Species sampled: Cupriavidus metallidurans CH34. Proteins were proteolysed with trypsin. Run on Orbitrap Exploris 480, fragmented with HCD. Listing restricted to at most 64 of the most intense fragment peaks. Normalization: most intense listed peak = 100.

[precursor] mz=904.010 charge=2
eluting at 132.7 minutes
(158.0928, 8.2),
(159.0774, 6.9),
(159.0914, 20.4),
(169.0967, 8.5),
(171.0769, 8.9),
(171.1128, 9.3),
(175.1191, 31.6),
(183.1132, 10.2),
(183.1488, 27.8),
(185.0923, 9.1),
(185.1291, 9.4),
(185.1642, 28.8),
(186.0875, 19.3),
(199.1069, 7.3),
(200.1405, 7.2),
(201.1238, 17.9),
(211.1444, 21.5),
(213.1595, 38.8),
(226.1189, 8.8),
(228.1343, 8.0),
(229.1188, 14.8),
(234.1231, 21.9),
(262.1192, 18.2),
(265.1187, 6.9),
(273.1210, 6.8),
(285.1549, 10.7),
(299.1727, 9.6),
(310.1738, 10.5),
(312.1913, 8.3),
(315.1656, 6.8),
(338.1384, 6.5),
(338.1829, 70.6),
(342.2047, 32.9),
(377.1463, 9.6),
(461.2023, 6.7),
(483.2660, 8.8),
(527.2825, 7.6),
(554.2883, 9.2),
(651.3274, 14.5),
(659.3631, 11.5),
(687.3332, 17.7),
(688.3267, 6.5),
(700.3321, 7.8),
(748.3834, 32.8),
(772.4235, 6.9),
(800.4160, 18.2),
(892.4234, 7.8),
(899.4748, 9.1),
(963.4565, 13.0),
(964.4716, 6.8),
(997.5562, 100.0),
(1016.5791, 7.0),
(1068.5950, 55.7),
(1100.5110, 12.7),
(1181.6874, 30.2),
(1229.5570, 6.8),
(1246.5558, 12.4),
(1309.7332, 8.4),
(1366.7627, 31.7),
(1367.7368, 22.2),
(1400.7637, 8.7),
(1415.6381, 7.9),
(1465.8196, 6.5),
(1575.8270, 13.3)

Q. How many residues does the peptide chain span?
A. 17 residues.

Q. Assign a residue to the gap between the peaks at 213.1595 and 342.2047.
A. Measured gap 129.0452 versus residue mass 129.0426: a match to glutamate (E).

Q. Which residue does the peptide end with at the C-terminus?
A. R = arginine.

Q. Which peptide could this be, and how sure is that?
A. LVEVGQLAPQLAGAVWR (confidence 90%)

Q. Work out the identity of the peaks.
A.
158.0928 y1-NH3
159.0914 immonium W
175.1191 y1
185.1642 a2
213.1595 b2
228.1343 GAV internal
285.1549 VGQ internal
299.1727 GQL internal
342.2047 b3
659.3631 y6
997.5562 y9
1068.5950 y10
1181.6874 y11
1309.7332 y12
1366.7627 y13
1465.8196 y14

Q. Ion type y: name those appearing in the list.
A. y1, y6, y9, y10, y11, y12, y13 and y14.

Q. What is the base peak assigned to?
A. At m/z 997.5562: y9, corresponding to the last 9 residues (PQLAGAVWR), charge 1+.

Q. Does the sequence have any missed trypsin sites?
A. No missed cleavages.

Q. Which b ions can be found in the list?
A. b2 and b3.